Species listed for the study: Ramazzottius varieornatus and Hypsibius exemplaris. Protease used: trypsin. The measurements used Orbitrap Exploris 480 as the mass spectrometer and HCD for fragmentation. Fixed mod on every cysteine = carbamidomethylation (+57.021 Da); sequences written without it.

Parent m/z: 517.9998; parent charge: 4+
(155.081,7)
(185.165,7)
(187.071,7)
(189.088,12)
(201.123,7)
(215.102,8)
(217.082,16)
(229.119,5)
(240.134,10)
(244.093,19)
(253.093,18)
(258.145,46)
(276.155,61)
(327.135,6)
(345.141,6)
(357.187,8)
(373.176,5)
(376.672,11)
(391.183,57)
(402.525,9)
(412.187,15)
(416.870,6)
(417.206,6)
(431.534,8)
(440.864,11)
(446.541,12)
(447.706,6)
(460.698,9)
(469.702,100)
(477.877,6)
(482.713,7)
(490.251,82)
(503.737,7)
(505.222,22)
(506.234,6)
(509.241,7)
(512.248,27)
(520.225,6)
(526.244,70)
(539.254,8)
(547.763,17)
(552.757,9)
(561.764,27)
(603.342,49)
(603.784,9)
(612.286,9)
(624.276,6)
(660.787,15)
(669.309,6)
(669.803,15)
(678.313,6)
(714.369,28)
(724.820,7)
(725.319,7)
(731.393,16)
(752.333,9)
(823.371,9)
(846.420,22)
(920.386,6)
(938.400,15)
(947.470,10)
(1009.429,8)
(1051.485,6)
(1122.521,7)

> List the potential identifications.
HDGKGEQADLATDQLVDEK
Probability correct: 0.99

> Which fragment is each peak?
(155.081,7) none
(185.165,7) none
(187.071,7) internal GE
(189.088,12) internal TD-CO
(201.123,7) internal DL-CO
(215.102,8) internal VD
(217.082,16) internal TD
(229.119,5) internal DL
(240.134,10) none
(244.093,19) internal DQ
(253.093,18) b2+
(258.145,46) y2-H2O+
(276.155,61) y2+
(327.135,6) none
(345.141,6) internal TDQ
(357.187,8) none
(373.176,5) y3-H2O+
(376.672,11) b7++
(391.183,57) y3+
(402.525,9) none
(412.187,15) b8++
(416.870,6) none
(417.206,6) none
(431.534,8) none
(440.864,11) none
(446.541,12) none
(447.706,6) none
(460.698,9) b9-H2O++
(469.702,100) b9++
(477.877,6) none
(482.713,7) none
(490.251,82) y4+
(503.737,7) none
(505.222,22) none
(506.234,6) none
(509.241,7) none
(512.248,27) none
(520.225,6) none
(526.244,70) b10++
(539.254,8) none
(547.763,17) none
(552.757,9) b11-H2O++
(561.764,27) b11++
(603.342,49) none
(603.784,9) none
(612.286,9) b12++
(624.276,6) b6+
(660.787,15) none
(669.309,6) none
(669.803,15) b13++
(678.313,6) none
(714.369,28) y6-NH3+
(724.820,7) b14-H2O++
(725.319,7) b14-NH3++
(731.393,16) y6+
(752.333,9) b7+
(823.371,9) b8+
(846.420,22) y7+
(920.386,6) b9-H2O+
(938.400,15) b9+
(947.470,10) y8+
(1009.429,8) none
(1051.485,6) b10+
(1122.521,7) b11+

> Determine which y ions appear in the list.
y2, y3, y4, y6, y7 and y8.

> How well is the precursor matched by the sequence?
Calculation gives m/z 518.0000, hence an error of -0.4 ppm.

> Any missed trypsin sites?
The count is 1, after K4.